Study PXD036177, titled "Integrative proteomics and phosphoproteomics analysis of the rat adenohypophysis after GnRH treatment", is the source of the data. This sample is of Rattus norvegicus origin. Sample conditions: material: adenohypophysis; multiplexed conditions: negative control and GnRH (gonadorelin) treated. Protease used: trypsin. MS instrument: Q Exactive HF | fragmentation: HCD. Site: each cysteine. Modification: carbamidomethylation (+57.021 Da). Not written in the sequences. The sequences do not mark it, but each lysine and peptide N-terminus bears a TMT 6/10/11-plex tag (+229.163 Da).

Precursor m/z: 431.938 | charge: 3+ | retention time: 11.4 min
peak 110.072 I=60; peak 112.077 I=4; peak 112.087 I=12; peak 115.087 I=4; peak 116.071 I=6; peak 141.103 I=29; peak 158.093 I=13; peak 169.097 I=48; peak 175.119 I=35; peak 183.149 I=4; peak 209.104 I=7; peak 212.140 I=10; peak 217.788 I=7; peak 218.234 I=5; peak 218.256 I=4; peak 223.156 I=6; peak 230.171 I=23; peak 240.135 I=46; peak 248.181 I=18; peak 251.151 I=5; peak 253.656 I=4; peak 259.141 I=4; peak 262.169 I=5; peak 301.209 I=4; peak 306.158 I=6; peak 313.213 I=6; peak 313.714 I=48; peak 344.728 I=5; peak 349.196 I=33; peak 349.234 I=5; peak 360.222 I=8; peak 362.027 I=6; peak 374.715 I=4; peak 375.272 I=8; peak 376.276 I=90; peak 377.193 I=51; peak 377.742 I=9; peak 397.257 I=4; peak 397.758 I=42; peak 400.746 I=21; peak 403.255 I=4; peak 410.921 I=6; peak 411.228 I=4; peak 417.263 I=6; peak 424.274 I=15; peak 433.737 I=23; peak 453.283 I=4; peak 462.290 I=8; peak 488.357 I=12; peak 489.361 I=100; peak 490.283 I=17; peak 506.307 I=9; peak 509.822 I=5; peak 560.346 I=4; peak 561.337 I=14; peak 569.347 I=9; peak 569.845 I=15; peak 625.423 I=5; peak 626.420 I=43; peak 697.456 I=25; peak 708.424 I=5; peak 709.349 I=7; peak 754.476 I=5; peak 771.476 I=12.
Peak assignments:
ion	m/z
Imm-H	110.072
Imm-R-NH3	112.087
y(1)-NH3+	158.093
y(1)+	175.119
whole tag	230.171
b(2)-NH3++	253.656
y(2)-NH3+	259.141
b(2)++	262.169
b(6)++	453.283
b(2)-NH3+	506.307
b(7)++	509.822
b(8)++	560.346
y(5)+	561.337
y(7)+	771.476
Candidates: {"HRPLATITR": "very strong, 99%"}
Modified residues: only the fixed ones
Elemental formula: C54[13C]4H101N18[15N]O14
Theoretical neutral mass: 1292.7880 Da
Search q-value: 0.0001
Source protein: Grifin (Grifin, O88644)
Precursor neutral mass: 1292.792 Da
Order not fixed by the main ion series: H1-R2, P3-L4, A5-T6